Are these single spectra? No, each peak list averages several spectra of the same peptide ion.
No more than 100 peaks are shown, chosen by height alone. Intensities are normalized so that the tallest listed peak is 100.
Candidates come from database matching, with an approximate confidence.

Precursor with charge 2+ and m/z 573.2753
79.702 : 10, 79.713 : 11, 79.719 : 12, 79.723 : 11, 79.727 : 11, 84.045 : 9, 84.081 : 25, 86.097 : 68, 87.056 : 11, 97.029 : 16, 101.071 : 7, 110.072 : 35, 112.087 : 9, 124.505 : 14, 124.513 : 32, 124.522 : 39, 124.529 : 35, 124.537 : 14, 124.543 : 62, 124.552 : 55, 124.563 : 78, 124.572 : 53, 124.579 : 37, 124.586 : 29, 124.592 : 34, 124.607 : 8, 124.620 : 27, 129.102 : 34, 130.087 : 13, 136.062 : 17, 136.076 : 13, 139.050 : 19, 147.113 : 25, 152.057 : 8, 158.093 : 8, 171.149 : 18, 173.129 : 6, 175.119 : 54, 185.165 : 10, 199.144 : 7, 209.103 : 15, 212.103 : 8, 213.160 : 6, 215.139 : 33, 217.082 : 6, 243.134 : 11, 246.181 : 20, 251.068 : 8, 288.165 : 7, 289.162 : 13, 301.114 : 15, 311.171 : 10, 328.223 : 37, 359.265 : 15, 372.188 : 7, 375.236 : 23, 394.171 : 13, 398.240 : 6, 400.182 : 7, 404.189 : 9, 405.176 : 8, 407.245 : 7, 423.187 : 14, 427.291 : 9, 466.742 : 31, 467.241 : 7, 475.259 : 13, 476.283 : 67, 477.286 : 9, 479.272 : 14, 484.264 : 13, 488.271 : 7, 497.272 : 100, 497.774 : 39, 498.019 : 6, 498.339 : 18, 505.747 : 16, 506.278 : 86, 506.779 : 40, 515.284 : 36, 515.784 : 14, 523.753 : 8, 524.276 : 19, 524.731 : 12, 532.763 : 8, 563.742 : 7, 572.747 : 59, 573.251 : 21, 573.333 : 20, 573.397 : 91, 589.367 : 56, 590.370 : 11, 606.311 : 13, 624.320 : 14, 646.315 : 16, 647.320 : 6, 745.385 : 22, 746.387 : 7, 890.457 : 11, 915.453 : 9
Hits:
1) ADN(+0.98)VVLEN(+0.98)GGR	90%
Modified residues: deamidation on N3 and deamidation on N8
Chemical formula: C46H76N14O20
Calculated mass: 1144.5360 Da
Protein: Antigen 43 (flu, P39180)
Position in protein: 338-348
Taxon: Escherichia coli
Residues the ladder does not order: A1-V4, L6-E7
Explained peaks:
* 84.045 = imm(E-18)
* 86.097 = imm(L/I)
* 112.087 = imm(R-17)
* 158.093 = y1-17
* 175.119 = y1
* 289.162 = y3
* 404.189 = y4
* 646.315 = y6
* 647.320 = y6 isotope
* 745.385 = y7
* 746.387 = y7 isotope

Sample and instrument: Organism: Escherichia coli. Fragmented by HCD.